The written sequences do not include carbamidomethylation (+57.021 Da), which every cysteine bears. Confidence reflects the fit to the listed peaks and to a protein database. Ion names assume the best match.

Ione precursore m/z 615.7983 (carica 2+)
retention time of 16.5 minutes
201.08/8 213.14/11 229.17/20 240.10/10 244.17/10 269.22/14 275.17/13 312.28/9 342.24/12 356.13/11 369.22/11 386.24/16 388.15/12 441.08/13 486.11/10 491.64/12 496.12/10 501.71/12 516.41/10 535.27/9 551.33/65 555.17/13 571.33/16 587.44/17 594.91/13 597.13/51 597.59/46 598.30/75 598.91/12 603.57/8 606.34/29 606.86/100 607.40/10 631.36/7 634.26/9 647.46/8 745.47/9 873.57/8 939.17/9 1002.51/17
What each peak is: y2 +QK at 275.17 | y3 +L at 388.15 | y5 +QD at 631.36 | y6 +N at 745.47 | y7 +Q at 873.57 | y8 +E at 1002.51 | y8^2 at 501.71 | b2 +VE at 229.17 | b4 +EQ at 486.11 | a2 at 201.08 | precursor-18^2 at 606.86
Putative IDs:
  VEEQNQDLQK, 0.99
PTMs: none; Calculated mass: 1229.5888 Da; Matched intensity: 29%; Protein: Autophagy-related protein 16 domain-containing protein (AB1Y20_002858, A0AB34JAA7); Position in protein: 91-100; Organism: Prymnesium parvum; Measured neutral mass: 1229.582 Da

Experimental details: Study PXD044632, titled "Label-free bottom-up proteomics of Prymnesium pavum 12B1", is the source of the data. Source organism: Prymnesium parvum. Experimental condition: strain: 12B1; material: lyophilized cell pellet; extract: tryptic peptides (urea/SDS lysate). The digestion used trypsin. Acquisition details: instrument Orbitrap Fusion, fragmentation CID. Fragment masses are of low resolution, good to about 0.5 m/z.